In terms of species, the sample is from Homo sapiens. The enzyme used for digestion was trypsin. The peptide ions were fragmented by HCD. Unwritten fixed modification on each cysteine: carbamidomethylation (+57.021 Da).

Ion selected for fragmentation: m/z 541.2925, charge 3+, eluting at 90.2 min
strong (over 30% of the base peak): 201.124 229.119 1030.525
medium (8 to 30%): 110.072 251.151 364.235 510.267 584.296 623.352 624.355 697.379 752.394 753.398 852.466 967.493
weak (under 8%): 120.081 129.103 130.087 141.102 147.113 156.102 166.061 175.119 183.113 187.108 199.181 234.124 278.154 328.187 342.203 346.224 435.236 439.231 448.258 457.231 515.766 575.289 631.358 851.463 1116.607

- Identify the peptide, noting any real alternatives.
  {"DILIHPELNEGLMK": "99%"}

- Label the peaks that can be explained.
  110.072: Imm-H
129.103: y1-H2O
130.087: y1-NH3
147.113: y1
201.124: a2
229.119: b2
251.151: int. IH
278.154: y2
342.203: b3
364.235: int. LIH
448.258: y4
515.766: y9++
575.289: y10-H2O++
584.296: y10++
697.379: y12++
1030.525: y9

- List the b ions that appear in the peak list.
  b2 and b3.

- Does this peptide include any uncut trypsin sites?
  Zero.

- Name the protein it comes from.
  ETS-related transcription factor Elf-3 (ELF3, P78545), residues 281 to 294.

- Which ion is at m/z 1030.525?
  The ion at m/z 1030.525 is y9, corresponding to the last 9 residues (PELNEGLMK), charge 1+.